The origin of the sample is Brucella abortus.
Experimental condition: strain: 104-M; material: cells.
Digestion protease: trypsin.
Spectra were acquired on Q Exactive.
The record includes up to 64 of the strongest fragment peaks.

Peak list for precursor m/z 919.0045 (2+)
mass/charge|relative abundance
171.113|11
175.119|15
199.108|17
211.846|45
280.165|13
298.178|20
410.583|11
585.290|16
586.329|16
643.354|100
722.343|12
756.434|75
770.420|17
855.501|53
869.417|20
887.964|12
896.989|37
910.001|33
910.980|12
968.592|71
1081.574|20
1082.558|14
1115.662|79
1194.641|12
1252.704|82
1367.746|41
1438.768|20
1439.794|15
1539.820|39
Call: TPVTADHFLVLGPAGSVR
Assignment confidence: 99%
Mods: none
Formula: C83H133N23O24
Calculated monoisotopic mass: 1835.9894 Da
Precursor mass error: +2.8 ppm
Share of listed intensity explained: 84%
Interpreted peaks:
171.113  a2
175.119  y1
199.108  b2
280.165  b3-18
298.178  b3
585.290  b6
586.329  y6
643.354  y7
722.343  b7
756.434  y8
770.420  y15^2
855.501  y9
869.417  b8
910.001  precursor-18^2
968.592  y10
1081.574  b10
1115.662  y11
1194.641  b11
1252.704  y12
1367.746  y13
1438.768  y14
1539.820  y15